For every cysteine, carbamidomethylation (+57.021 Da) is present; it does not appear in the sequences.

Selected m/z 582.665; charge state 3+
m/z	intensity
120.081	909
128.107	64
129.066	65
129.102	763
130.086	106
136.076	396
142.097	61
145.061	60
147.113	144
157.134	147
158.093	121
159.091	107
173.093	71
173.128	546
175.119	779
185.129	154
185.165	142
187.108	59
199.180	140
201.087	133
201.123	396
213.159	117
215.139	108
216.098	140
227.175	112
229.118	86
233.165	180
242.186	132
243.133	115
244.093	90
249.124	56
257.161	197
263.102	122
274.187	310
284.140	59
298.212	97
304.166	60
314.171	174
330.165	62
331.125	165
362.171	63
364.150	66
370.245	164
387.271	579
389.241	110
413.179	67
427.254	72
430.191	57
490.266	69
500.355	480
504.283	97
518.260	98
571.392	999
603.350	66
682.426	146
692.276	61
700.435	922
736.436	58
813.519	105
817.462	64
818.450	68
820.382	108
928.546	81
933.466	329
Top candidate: IKFDVSGADIEAILVR, probability 0.98
Mods: none; Chemical formula: C79H132N20O24; Calculated monoisotopic mass: 1744.9723 Da; Organism: Treponema denticola; Residues the ladder does not order: I1-K2, F3-D4, S6-A8
Labelled peaks: 120.081 = imm(F), 129.066 = int. GA, 145.061 = int. SG, 157.134 = int. AI-CO, 158.093 = y1-NH3, 173.093 = int. EA-CO, 175.119 = y1, 185.129 = int. AI, 185.165 = int. LV-CO, 187.108 = int. VS, 199.180 = int. IL-CO, 201.087 = int. EA, 201.123 = int. DI-CO, 213.159 = int. LV, 215.139 = int. IE-CO, 216.098 = int. SGA, 227.175 = int. IL, 229.118 = int. DI, 242.186 = b2, 243.133 = int. IE, 244.093 = int. GAD, 257.161 = y2-NH3, 263.102 = int. FD, 274.187 = y2, 298.212 = int. AIL, 314.171 = int. IEA, 331.125 = int. SGAD, 362.171 = int. FDV, 370.245 = y3-NH3, 387.271 = y3, 427.254 = int. IEAI, 490.266 = int. KFDV, 500.355 = y4, 504.283 = b4, 571.392 = y5, 603.350 = b5, 682.426 = y6-H2O, 700.435 = y6, 813.519 = y7, 928.546 = y8, 933.466 = b9

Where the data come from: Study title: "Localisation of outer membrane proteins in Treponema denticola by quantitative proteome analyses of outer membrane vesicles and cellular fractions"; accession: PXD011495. Source species: Treponema denticola ATCC 35405. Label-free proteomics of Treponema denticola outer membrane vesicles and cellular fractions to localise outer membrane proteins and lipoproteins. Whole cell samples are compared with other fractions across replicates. Sample details: strain: ATCC 35405. Proteolytic enzyme: trypsin. Spectra from Q Exactive.